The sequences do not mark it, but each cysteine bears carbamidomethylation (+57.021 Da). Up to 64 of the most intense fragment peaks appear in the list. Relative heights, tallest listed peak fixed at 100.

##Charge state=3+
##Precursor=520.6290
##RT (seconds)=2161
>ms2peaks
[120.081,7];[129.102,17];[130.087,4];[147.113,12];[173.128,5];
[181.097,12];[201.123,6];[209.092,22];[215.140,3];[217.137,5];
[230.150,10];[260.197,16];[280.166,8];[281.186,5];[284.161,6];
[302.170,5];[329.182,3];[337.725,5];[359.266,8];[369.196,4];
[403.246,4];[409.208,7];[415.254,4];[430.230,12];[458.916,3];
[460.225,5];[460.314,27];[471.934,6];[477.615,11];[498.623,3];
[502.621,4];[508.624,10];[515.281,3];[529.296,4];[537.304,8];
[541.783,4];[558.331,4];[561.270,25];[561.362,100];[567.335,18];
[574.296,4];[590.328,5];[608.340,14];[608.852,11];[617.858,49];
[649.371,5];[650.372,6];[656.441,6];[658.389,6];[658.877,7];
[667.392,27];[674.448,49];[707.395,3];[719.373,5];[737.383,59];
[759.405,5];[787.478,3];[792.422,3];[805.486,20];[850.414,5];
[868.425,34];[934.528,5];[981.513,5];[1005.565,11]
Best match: EPVTKAEMLTTVIK - confident, 99%
Modified residues: none
Precursor mass error: +0.7 ppm
Share of listed intensity explained: 83%
Cleavages seen: 13 of 13
Observed mass: 1558.865 Da
Residues whose order the peaks leave open: none
Assignments: 561.36 -> y5+ | 737.38 -> b7-H2O+ | 674.45 -> y6+ | 617.86 -> y11++ | 868.43 -> b8-H2O+ | 667.39 -> y12++ | 460.31 -> y4+ | 209.09 -> b2-H2O+ | 805.49 -> y7+ | 567.34 -> y10++ | 129.10 -> y1-H2O+ | 260.20 -> y2+ | 608.34 -> b6-H2O+ | 430.23 -> int TKAE | 147.11 -> y1+ | 608.85 -> y11-H2O++ | 1005.57 -> y9+ | 477.62 -> y13+++ | 230.15 -> int TK | 359.27 -> y3+ | 537.30 -> b5-H2O+ | 658.88 -> y12-NH3++ | 409.21 -> b4-H2O+ | 284.16 -> int TTV-H2O | 656.44 -> y6-H2O+ | 658.39 -> y12-H2O++ | 201.12 -> int VT | 934.53 -> y8+ | 460.23 -> int KAEM | 281.19 -> y5++ | 337.73 -> y6++ | 302.17 -> int TTV | 173.13 -> int VT-CO | 981.51 -> b9-H2O+ | 369.20 -> b7-H2O++ | 130.09 -> y1-NH3+ | 541.78 -> b10-H2O++ | 415.25 -> int LTTV | 403.25 -> y7++ | 558.33 -> y10-H2O++ | 787.48 -> y7-H2O+ | 329.18 -> int KAE | 215.14 -> int LT

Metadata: Sample conditions: run type: standard. The method of fragmentation was HCD. Material: synthetic peptides.